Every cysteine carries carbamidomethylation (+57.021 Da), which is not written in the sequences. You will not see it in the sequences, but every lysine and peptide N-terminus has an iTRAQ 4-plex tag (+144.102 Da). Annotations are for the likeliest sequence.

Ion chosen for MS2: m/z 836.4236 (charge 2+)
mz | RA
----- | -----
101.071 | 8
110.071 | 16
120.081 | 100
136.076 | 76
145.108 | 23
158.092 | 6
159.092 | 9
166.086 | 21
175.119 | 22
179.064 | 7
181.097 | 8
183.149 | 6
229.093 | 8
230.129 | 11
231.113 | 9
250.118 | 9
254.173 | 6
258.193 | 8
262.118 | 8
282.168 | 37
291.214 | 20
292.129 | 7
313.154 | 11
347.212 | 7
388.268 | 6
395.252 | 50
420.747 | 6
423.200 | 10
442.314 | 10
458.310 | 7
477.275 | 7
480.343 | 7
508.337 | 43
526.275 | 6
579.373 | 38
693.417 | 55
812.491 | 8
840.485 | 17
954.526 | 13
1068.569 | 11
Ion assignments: 166.086 [y1], 313.154 [y2], 282.168 [b1], 395.252 [b2], 508.337 [b3], 579.373 [b4], 693.417 [b5], 840.485 [b6], 420.747 [b6 2+], 954.526 [b7], 1068.569 [b8], 423.200 [y3-H2O], 526.275 [b8-NH3 2+], 254.173 [a1], 480.343 [a3], 812.491 [a6], 229.093 [internal NN], 262.118 [internal NF], 292.129 [internal YQ], 101.071 [imm Q], 110.071 [imm H], 120.081 [imm F], 136.076 [imm Y], 145.108 [tag ion]
Best match: HILANFNNYQFF, confident, 99%
Modifications: only the fixed ones; Calculated mass: 1670.8327 Da; Precursor error: -0.0 ppm; Share of listed intensity explained: 79%; Backbone bonds with an ion: 10 of 11; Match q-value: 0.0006; From protein: Translationally-controlled tumor protein (Tpt1, P63028); Location: 124-135; Precursor neutral mass: 1670.833 Da; Order not shown by the fragments: Y9-Q10

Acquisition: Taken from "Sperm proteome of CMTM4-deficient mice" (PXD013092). The sample comes from Mus musculus. Experimental condition: material: sperm; itraq mix: Cmtm4 knockout and wild type. Enzyme used for proteolysis: trypsin. The mass spectrometer used for acquisition was Q Exactive.